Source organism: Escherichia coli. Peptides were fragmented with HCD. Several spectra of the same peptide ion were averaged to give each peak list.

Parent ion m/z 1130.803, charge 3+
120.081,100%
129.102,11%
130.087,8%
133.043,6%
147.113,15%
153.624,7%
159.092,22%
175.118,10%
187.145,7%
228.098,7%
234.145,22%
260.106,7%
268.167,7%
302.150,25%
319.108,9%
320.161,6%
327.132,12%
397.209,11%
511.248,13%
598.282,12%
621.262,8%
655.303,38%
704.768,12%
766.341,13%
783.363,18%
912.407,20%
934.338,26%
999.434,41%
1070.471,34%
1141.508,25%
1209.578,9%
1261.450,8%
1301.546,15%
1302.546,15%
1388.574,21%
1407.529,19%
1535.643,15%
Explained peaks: 147.113: y1 +K | 234.145: y2 +S | 397.209: y3 +Y | 511.248: y4 +N | 598.282: y5 +S | 655.303: y6 +G | 783.363: y7 +Q | 912.407: y8 +E | 999.434: y9 +S | 1070.471: y10 +A | 1141.508: y11 +A | 1301.546: y12 +C[+57.0215] | 1388.574: y13 +S | 1535.643: y14 +F | 129.102: y1-H2O | 130.087: y1-NH3 | 766.341: y7-NH3 | 302.150: int(FAT-H2O) | 319.108: int(SC[+57.0215]A) | 320.161: int(FAT) | 327.132: int(PDN) | 621.262: int(PDNFF) | 120.081: F immonium | 133.043: C(cam) immonium | 159.092: W immonium | 1302.546: y12 13C
Potential peptides: {"M[+15.9949]GWTGDNGDPDNFFATLFSC[+57.0215]AASEQGSNYSK": "85%", "none of these": "15%"}
Modifications: oxidation on M1 and carbamidomethylation on C20 | Chemical formula: C145H204N38O53S2 | Theoretical neutral mass: 3389.3877 Da | Intensity explained: 82% | Backbone bonds with an ion: 14 of 30